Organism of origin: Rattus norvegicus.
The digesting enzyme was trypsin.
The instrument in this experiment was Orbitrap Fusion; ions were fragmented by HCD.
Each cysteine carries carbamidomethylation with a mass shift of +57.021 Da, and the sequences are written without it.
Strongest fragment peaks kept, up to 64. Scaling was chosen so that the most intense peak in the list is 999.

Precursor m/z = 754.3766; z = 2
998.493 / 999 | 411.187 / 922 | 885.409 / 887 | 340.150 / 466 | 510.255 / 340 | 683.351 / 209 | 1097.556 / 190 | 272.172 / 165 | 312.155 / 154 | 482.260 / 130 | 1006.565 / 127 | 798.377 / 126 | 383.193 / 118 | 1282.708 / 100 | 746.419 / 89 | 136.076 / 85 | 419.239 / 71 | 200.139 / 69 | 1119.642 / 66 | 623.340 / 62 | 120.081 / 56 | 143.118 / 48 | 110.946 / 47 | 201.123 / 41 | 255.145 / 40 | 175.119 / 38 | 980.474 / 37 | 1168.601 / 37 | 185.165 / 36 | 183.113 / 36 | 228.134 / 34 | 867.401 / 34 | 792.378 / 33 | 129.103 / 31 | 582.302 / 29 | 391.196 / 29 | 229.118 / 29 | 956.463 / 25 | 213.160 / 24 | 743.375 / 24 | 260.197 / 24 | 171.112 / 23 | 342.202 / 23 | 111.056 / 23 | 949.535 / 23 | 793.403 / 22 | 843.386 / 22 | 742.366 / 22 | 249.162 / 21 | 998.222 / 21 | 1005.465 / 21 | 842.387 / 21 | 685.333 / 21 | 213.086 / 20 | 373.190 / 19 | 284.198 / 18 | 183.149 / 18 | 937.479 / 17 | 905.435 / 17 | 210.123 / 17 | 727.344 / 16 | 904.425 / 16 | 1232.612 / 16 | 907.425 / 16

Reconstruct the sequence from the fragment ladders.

For precursor m/z 754.3766 and charge 2+: neutral mass 1506.739 Da.

y series read C-terminus first; origin at water plus a proton (19.018):
y1 175.119: +156.101 = R
y2 272.172: +97.053 = P
y3 419.239: +147.067 = F
y4 582.302: +163.063 = Y
y5 683.351: +101.049 = T
y6 798.377: +115.026 = D
y7 885.409: +87.032 = S
y8 998.493: +113.084 = L/I
y9 1097.556: +99.063 = V
y10 1168.601: +71.045 = A
Remainder from the last y ion to MH+: 339.14 = a gap, not read here

b ladder, read from the N-terminal end, beginning with a proton (1.007):
b? 340.150: +339.143 = a gap, not read here
b? 411.187: +71.037 = A
b? 510.255: +99.068 = V
b? 623.340: +113.085 = L/I

These singly charged ions give only part of the sequence: (339.143 Da)AVLSDTYFPR. Read L as L or I.

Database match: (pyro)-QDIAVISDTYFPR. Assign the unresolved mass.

339.143: (pyro)-QDI, 339.143 by calculation
Calculated mass 1506.735 Da; observed 1506.739 Da.

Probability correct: 99%
Ions assigned: 120.081 -> immonium F | 136.076 -> immonium Y | 143.118 -> int. AV-CO | 171.112 -> int. AV | 175.119 -> y1 | 183.113 -> int. IS-H2O | 185.165 -> int. VI-CO | 201.123 -> int. IS | 213.160 -> int. VI | 229.118 -> int. DI | 255.145 -> y2-NH3 | 272.172 -> y2 | 284.198 -> int. IAV | 312.155 -> a3 | 340.150 -> b3 | 383.193 -> a4 | 411.187 -> b4 | 419.239 -> y3 | 482.260 -> a5 | 510.255 -> b5 | 582.302 -> y4 | 623.340 -> b6 | 683.351 -> y5 | 798.377 -> y6 | 867.401 -> y7-H2O | 885.409 -> y7 | 980.474 -> y8-H2O | 998.493 -> y8 | 1097.556 -> y9 | 1168.601 -> y10